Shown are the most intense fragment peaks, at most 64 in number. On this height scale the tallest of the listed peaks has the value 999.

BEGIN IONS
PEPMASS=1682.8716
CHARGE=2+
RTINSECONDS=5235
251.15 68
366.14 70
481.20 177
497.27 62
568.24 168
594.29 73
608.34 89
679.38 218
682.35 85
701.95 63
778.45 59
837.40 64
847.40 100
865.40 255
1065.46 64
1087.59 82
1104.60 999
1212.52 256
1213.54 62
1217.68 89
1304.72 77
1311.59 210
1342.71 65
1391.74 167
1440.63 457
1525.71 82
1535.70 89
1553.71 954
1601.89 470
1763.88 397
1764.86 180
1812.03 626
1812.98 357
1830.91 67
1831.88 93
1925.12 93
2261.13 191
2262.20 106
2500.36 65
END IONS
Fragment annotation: [(608.34, "y5"), (679.38, "y6 +A"), (778.45, "y7 +V"), (1104.60, "y11"), (1217.68, "y12 +L"), (1304.72, "y13 +S"), (1391.74, "y14 +S"), (1601.89, "y16 +PL"), (1812.03, "y18 +PL"), (1925.12, "y19 +L"), (2500.36, "y24"), (251.15, "b2 +HL"), (481.20, "b4 +DD"), (568.24, "b5 +S"), (865.40, "b8 +PTV"), (1212.52, "b11 +SME"), (1311.59, "b12 +V"), (1440.63, "b13 +E"), (1553.71, "b14 +L"), (1763.88, "b16 +PL"), (2261.13, "b21"), (1087.59, "y11-NH3"), (847.40, "b8-H2O"), (1065.46, "b10-H2O"), (1535.70, "b14-H2O"), (497.27, "int. PGTAVA")]
Top hit: HLDDSPTVSMEVELPLPLSSLPGTAVANAYIK, probability 0.99
Formula: C150H242N36O49S; Calculated mass: 3363.7272 Da; Error: +0.4 ppm; Explained intensity: 83%; Bond coverage: 16 of 31; Species: Dreissena polymorpha; Neutral mass: 3363.729 Da; Residues the ladder does not order: H1-L2, P6-V8, S9-E11, P15-L16, P17-L18, P22-A25, N28-K32

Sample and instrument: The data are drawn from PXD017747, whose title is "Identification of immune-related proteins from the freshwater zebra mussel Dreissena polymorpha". Sample from Dreissena polymorpha. The digesting enzyme was trypsin. Tandem mass spectra were obtained on Q Exactive HF.